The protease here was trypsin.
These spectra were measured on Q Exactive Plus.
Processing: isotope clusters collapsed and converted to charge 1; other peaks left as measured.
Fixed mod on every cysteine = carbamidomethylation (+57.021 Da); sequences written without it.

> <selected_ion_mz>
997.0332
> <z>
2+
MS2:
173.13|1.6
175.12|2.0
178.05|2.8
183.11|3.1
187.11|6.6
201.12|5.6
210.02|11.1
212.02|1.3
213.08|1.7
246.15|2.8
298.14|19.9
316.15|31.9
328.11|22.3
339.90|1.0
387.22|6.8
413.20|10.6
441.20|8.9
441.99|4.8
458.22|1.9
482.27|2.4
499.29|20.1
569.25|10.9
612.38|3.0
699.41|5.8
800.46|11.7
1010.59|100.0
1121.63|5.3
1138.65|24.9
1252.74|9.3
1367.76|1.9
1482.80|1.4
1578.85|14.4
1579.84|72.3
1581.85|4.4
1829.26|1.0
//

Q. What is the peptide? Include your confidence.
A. VTDVPDDIQPITSLPGVAR
Confidence: near certain, 99%

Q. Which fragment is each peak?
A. [(175.12, "y1"), (246.15, "y2"), (499.29, "y5"), (612.38, "y6"), (699.41, "y7"), (800.46, "y8"), (1010.59, "y10"), (1138.65, "y11"), (201.12, "b2"), (316.15, "b3"), (482.27, "y5-NH3"), (1121.63, "y11-NH3"), (183.11, "b2-H2O"), (298.14, "b3-H2O"), (173.13, "a2"), (213.08, "internal PD"), (328.11, "internal PDD"), (413.20, "internal TDVP"), (441.20, "internal PDDI"), (569.25, "internal PDDIQ")]

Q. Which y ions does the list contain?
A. y1, y2, y5, y6, y7, y8, y10 and y11.